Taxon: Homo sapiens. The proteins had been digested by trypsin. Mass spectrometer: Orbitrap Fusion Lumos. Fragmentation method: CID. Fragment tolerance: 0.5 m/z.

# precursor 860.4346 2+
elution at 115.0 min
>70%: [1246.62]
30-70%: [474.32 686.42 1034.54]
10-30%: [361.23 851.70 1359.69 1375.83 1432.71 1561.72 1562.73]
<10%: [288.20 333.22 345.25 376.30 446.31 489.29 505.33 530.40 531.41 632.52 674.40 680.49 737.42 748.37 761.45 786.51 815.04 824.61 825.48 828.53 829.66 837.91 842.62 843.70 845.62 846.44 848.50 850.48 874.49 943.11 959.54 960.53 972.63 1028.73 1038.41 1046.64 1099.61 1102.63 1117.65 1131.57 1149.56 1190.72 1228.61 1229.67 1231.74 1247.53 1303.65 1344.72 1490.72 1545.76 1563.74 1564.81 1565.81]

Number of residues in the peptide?
The peptide has 13 residues.

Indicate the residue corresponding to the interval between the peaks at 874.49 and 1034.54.
The spacing comes out at 160.05. That corresponds to cysteine (C) with carbamidomethylation, residue mass 160.03.

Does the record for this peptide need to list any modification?
Yes, report a TMT 6/10/11-plex tag on the N-terminus and carbamidomethylation on C5.

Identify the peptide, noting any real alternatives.
#1 [TMT6plex]-MLPDC[Carbamidomethyl]LSAEGELR (0.99)

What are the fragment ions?
ion	m/z
y2	288.20
a1	333.22
b1	361.23
a2	446.31
y4 or b2	474.32
y6	674.40
y12++	680.49
b4	686.42
y7	761.45
b5-H2O	828.53
b5-H2O isotope	829.66
b5	846.44
p-H2O++	851.70
y8	874.49
b6	959.54
b6 isotope	960.53
y9	1034.54
b7	1046.64
b8-H2O	1099.61
b8	1117.65
y10-H2O	1131.57
y10	1149.56
y11	1246.62
y11 isotope	1247.53
b10	1303.65
y12	1359.69
b11	1432.71
b12	1545.76

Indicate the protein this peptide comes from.
Mitochondrial coenzyme A diphosphatase NUDT8 (NUDT8, Q8WV74), residues 1 to 13.

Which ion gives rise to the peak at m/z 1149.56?
The peak at m/z 1149.56 comes from y10, that is, the last 10 residues (DCLSAEGELR), charge 1+.

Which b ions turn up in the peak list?
b1, b4, b5, b6, b7, b8, b10, b11 and b12.

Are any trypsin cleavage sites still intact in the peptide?
No, none.